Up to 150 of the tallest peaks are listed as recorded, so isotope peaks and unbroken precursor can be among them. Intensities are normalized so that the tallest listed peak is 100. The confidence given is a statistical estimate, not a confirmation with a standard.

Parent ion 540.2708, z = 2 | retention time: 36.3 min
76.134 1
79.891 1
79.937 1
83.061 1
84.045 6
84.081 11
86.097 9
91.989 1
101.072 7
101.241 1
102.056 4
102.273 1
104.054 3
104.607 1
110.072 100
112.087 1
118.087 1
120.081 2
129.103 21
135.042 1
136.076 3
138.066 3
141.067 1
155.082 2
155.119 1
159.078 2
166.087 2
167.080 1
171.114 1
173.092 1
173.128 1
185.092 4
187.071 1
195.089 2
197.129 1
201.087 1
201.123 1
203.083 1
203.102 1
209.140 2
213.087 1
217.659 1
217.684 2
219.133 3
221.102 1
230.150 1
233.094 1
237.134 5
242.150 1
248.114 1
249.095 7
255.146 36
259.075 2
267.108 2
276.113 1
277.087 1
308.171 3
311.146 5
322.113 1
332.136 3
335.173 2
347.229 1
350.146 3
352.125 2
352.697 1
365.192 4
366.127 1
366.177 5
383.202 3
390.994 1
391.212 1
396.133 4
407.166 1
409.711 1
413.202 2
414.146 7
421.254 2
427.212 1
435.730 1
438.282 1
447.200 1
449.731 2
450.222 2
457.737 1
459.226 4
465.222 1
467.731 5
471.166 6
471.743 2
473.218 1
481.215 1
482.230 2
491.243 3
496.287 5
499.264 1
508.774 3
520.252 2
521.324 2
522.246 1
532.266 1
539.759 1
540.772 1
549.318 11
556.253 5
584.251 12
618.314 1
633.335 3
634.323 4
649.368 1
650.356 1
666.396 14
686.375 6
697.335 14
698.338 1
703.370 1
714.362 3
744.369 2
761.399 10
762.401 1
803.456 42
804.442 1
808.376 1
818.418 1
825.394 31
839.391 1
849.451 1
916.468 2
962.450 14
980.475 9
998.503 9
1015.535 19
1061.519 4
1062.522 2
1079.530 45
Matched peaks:
  110.072 immonium H
  1079.530 parent
  803.456 y7
  255.146 y2
  825.394 b7
  697.335 b6
  962.450 b8
  666.396 y6
  584.251 b5
  761.399 b7-64
  86.097 immonium L/I
  101.072 immonium Q
  249.095 a2
  414.146 b3
  84.045 immonium E-18
  471.166 b4
  496.287 y4
  366.177 y3-17
  556.253 a5
  237.134 y2-18
  102.056 immonium E
  365.192 y3-18
  396.133 b3-18
  104.054 immonium M
  383.202 y3
  633.335 b6-64
  350.146 b3-64
  308.171 internal-HGI
  421.254 internal-HGII
  195.089 internal-HG
  259.075 b2-18
  413.202 b7^2
  267.108 internal-EH
  520.252 b5-64
  808.376 b7-17
  407.166 b4-64
  277.087 b2
  242.150 internal-IQ
  171.114 internal-GI
  473.218 b8-17^2
  649.368 y6-17
  213.087 b2-64
  762.401 b7-64 iso1
  118.087 y1
  698.338 b6 iso1
First choice: M(ox)EHGIIQHV - high, 99%
Modifications: oxidation on M1 | Molecular formula: C46H74N14O14S | Calculated monoisotopic mass: 1078.5230 Da | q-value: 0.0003 | Protein's organism: Homo sapiens

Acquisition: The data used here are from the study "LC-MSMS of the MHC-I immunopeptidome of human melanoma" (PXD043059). Sample species: Homo sapiens. Conditions of this sample: extract: MHC class I immunoprecipitated peptides. Enzyme field: none; sample not digested. MS/MS acquired on orbitrap.